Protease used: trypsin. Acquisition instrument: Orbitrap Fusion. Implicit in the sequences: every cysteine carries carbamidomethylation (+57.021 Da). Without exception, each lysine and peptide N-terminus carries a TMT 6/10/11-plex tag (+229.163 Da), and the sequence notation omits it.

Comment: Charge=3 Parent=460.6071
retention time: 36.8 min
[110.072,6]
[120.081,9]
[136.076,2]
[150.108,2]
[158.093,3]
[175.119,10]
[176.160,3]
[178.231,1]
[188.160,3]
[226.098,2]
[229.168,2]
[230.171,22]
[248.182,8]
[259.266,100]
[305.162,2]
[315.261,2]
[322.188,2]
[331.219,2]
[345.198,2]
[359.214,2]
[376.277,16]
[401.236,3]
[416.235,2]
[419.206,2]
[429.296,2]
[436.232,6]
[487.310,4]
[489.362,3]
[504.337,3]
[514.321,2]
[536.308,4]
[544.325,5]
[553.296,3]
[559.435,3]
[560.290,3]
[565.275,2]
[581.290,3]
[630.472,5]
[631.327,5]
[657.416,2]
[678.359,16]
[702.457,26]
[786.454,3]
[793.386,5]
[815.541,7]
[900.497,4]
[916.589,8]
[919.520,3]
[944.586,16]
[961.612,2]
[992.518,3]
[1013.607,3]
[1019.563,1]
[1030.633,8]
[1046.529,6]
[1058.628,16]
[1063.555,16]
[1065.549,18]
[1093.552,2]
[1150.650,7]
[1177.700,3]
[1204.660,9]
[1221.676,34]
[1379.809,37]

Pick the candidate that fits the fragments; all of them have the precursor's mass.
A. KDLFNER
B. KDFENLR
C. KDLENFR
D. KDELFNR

The peptide is KDLENFR (C). Matching the b and y ions to the spectrum gives 6 for A, 4 for B, 10 for C and 6 for D.

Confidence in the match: confident, 99%
Peak labels:
ion	m/z
imm F	120.081
y(1)-NH3	158.093
y(1)	175.119
whole tag	230.171
y(2)-NH3	305.162
y(2)	322.188
y(3)-NH3	419.206
y(3)	436.232
a(1)	559.435
y(4)	565.275
y(5)	678.359
b(2)	702.457
y(6)	793.386
b(3)	815.541
a(4)	916.589
b(4)	944.586
a(5)	1030.633
b(5)	1058.628
prec	1379.809